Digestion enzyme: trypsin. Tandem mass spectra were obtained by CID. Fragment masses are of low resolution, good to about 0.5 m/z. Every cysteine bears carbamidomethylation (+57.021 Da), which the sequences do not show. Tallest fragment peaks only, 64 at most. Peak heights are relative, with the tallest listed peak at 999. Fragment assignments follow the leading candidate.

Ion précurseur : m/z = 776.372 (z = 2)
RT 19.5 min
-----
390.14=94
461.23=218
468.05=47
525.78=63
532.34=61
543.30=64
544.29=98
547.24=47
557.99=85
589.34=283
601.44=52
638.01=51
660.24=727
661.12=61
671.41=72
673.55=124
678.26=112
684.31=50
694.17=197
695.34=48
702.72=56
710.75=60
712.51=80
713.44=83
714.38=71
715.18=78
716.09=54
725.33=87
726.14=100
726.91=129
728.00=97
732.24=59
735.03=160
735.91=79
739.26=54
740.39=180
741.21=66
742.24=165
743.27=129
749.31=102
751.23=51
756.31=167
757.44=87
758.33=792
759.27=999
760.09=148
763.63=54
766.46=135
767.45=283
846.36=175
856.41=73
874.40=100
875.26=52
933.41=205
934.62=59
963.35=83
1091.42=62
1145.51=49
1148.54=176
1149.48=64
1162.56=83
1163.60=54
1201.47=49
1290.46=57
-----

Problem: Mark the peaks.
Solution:
y4	390.14
y5	461.23
y6	532.34
y7	589.34
y8	660.24
y9	759.27
y10	846.36
y11	933.41
y13	1148.54
b10	963.35
b12	1091.42
b13	1162.56
b15	1290.46
y9-17	742.24
b9-18	874.40
b13-17	1145.51
b14-18	1201.47
a7	678.26
precursor-18^2+	767.45
y8 iso1	661.12
y9 iso1	760.09
y13 iso1	1149.48
b13 iso1	1163.60

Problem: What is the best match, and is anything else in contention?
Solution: TSSQSQSSVAGAAGASR
Chance of being right: 0.99

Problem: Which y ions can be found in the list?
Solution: y4, y5, y6, y7, y8, y9, y10, y11 and y13.

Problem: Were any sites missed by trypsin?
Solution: There are none.

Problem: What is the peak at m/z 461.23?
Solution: m/z 461.23 = y5; the last 5 residues (AGASR), charge 1+.